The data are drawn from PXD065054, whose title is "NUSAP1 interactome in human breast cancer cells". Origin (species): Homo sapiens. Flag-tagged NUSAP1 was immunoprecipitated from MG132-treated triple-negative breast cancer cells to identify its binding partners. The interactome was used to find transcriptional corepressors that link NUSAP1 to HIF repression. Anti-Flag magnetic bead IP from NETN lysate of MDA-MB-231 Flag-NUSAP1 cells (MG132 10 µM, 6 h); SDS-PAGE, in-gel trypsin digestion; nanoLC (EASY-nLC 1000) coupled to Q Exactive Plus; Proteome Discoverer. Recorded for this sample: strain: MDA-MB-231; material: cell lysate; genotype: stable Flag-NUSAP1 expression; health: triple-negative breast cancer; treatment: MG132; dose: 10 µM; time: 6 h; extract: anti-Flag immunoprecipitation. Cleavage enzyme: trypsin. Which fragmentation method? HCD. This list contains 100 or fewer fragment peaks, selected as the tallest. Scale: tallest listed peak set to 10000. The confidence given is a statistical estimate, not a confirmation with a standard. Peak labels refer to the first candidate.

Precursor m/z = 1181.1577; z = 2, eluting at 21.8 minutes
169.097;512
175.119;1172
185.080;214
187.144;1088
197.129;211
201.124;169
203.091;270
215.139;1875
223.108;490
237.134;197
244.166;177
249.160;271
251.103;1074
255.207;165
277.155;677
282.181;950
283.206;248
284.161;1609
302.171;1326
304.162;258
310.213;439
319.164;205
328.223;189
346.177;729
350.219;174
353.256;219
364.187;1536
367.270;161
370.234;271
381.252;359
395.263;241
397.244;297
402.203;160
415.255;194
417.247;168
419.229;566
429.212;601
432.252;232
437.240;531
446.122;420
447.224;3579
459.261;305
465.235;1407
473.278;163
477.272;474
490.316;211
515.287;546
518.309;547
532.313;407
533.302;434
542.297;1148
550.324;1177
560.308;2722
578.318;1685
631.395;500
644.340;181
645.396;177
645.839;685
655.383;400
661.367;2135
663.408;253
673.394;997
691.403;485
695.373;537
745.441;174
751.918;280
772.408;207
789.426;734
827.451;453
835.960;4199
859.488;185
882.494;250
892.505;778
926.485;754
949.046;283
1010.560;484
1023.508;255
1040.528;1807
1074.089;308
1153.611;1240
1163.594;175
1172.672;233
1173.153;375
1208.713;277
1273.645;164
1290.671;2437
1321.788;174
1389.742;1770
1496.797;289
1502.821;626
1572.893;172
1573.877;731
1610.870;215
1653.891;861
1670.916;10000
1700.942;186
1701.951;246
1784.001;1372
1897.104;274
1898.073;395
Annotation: 175.119 (y1), 304.162 (y2), 417.247 (y3), 661.367 (y5), 789.426 (y6), 926.485 (y7), 1040.528 (y8), 1153.611 (y9), 1290.671 (y10), 645.839 (y10(2+)), 1389.742 (y11), 695.373 (y11(2+)), 1502.821 (y12), 751.918 (y12(2+)), 1670.916 (y14), 835.960 (y14(2+)), 1784.001 (y15), 892.505 (y15(2+)), 949.046 (y16(2+)), 1074.089 (y18(2+)), 215.139 (b2), 302.171 (b3), 465.235 (b4), 578.318 (b5), 691.403 (b6), 859.488 (b8), 1208.713 (b11), 1321.788 (b12), 1572.893 (b14), 1700.942 (b15), 644.340 (y5-NH3), 1023.508 (y8-NH3), 1273.645 (y10-NH3), 1653.891 (y14-NH3), 827.451 (y14-NH3(2+)), 197.129 (b2-H2O), 284.161 (b3-H2O), 447.224 (b4-H2O), 560.308 (b5-H2O), 673.394 (b6-H2O), 187.144 (a2), 437.240 (a4), 550.324 (a5), 663.408 (a6), 169.097 (PA internal), 201.124 (LS internal), 223.108 (SY-CO internal), 237.134 (VH internal), 249.160 (YL-CO internal), 251.103 (SY internal), 277.155 (YL internal), 282.181 (LPA internal), 346.177 (LSY-H2O internal), 350.219 (IVH internal), 364.187 (LSY internal), 381.252 (PAIV internal), 395.263 (LLPA internal), 477.272 (LSYL internal), 518.309 (PAIVH internal), 631.395 (PAIVHI internal), 1701.951 (b15 iso1)
Proposed sequence: TLSYLLPAIVHINHQPFLER, 99%
PTMs: none; Elemental formula: C111H173N29O28; Bonds covered: 16 of 19; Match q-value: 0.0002; Precursor neutral mass: 2360.301 Da; Residues whose order the peaks leave open: T1-L2, P7-A8, P16-F17